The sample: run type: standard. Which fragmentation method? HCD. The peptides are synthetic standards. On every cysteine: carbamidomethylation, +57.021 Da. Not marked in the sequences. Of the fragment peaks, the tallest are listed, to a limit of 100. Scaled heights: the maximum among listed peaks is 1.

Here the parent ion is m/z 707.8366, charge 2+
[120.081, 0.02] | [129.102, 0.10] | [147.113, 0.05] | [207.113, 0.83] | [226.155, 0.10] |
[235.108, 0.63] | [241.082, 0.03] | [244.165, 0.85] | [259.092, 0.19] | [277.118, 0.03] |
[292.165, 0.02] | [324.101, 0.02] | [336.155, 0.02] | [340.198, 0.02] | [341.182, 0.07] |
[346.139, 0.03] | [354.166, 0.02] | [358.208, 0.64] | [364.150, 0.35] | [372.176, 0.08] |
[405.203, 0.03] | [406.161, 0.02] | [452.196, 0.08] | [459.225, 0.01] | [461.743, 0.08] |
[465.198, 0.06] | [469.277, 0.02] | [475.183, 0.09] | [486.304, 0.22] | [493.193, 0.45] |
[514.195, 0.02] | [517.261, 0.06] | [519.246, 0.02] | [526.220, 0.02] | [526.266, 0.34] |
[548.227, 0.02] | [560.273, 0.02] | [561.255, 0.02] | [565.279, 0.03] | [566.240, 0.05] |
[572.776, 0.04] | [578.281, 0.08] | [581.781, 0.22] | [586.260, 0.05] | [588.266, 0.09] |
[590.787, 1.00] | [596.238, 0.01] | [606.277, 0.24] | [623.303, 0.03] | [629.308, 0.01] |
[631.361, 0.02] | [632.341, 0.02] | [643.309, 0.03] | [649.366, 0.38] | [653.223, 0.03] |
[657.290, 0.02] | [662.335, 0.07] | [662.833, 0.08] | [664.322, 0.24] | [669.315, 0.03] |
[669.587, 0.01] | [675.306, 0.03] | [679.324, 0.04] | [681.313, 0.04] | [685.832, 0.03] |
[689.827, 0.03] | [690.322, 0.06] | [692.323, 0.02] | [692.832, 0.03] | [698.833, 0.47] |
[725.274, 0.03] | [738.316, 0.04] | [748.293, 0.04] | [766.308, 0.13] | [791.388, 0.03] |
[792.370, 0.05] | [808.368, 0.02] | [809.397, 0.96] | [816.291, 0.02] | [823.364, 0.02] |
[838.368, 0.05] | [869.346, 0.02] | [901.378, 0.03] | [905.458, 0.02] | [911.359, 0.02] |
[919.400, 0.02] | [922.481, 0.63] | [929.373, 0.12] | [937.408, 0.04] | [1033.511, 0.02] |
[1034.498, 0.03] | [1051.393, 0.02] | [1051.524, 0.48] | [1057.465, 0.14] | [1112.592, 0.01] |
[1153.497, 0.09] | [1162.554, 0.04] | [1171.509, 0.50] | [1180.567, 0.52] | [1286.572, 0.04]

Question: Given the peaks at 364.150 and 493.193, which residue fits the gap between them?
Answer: Gap of 129.043 observed, consistent with residue mass 129.043 for glutamate (E).

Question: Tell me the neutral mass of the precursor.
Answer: Neutral mass: 1413.659 Da; formula: (m/z − 1.00728) × 2.

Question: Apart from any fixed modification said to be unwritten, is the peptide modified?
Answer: No modification to report.

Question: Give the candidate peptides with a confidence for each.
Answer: SFEELCYKNPK
Reliability: near certain, 99%
Competing matches: n/a

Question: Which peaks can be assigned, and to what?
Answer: F immonium (120.081); y1-H2O+ (129.102); y1+ (147.113); a2+ (207.113); y2-H2O+ (226.155); b2+ (235.108); internal-EE-H2O (241.082); y2+ (244.165); internal-EE (259.092); internal-FE (277.118); internal-YK (292.165); internal-CY (324.101); a3+ (336.155); y3-H2O+ (340.198); y3-NH3+ (341.182); b3-H2O+ (346.139); internal-EEL-H2O (354.166); y3+ (358.208); b3+ (364.150); internal-EEL (372.176); y6++ (405.203); internal-FEE (406.161); internal-CYK (452.196); y7++ (461.743); a4+ (465.198); y4-NH3+ (469.277); b4-H2O+ (475.183); y4+ (486.304); b4+ (493.193); y8-H2O++ (517.261); internal-FEEL (519.246); y8++ (526.266); internal-LCYK (565.279); internal-CYKN (566.240); a5+ (578.281); y9-H2O++ (581.781); b9++ (586.260); b5-H2O+ (588.266); y9++ (590.787); b5+ (606.277); y5-NH3+ (632.341); y5+ (649.366); y10++ (664.322); p-H2O++ (698.833); a6+ (738.316); b6-H2O+ (748.293); b6+ (766.308); y6-NH3+ (792.370); y6+ (809.397); a7+ (901.378); y7-NH3+ (905.458); b7-H2O+ (911.359); y7+ (922.481); b7+ (929.373); y8-H2O+ (1033.511); y8-NH3+ (1034.498); y8+ (1051.524); b8+ (1057.465); b9-H2O+ (1153.497); y9-H2O+ (1162.554); b9+ (1171.509); y9+ (1180.567)

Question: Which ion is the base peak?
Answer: m/z 590.787 is due to y9++, that is, the last 9 residues (EELCYKNPK), charge 2+.

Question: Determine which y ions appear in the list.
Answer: y1, y2, y3, y4, y5, y6, y7, y8, y9 and y10.

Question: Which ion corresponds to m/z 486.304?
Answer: The identity of the m/z 486.304 peak is y4+: the last 4 residues (KNPK), charge 1+.